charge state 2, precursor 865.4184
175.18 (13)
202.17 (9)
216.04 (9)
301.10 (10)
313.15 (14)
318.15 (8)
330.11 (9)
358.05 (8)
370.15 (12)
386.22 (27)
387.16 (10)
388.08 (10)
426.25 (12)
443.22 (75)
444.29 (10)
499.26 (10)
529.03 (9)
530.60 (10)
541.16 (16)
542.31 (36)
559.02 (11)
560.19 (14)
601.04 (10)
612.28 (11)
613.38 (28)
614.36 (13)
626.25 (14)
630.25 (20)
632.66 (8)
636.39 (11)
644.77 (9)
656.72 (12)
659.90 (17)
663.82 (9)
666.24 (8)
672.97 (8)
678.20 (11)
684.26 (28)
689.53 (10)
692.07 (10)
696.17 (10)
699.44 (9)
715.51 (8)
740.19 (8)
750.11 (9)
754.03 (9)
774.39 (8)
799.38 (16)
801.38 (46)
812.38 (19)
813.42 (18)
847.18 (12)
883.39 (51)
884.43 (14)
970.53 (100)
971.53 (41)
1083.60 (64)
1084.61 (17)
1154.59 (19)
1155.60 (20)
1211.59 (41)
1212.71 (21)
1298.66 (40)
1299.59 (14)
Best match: MGENSGALSAQAAVGPGGR
Confidence: confident
PTMs: none
Theoretical neutral mass: 1728.8213 Da
Matched intensity: 59%
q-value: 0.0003
Precursor neutral mass: 1728.822 Da
Order not fixed by the main ion series: M1-E3, P16-G18
Fragment matches: {"175.18": "y1 +R", "386.22": "y4 +PGG", "443.22": "y5 +G", "542.31": "y6 +V", "613.38": "y7 +A", "684.26": "y8 +A", "812.38": "y9 +Q", "883.39": "y10 +A", "970.53": "y11 +S", "1083.60": "y12 +L", "1154.59": "y13 +A", "1211.59": "y14 +G", "1298.66": "y15 +S", "318.15": "b3 +MGE", "630.25": "b7-17", "387.16": "y4+i", "444.29": "y5+i", "614.36": "y7+i", "884.43": "y10+i", "971.53": "y11+i", "1084.61": "y12+i", "1212.71": "y14+i", "1299.59": "y15+i"}

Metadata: The analysed material came from Homo sapiens. Sample details: material: primary NK cells; treatment: feeder cell co-culture; time: 28 days. Peptides were produced with trypsin as the protease. Instrument used: Orbitrap Fusion Lumos. Fragmentation used: HCD. Low-resolution MS/MS; allow 0.5 m/z on fragment masses.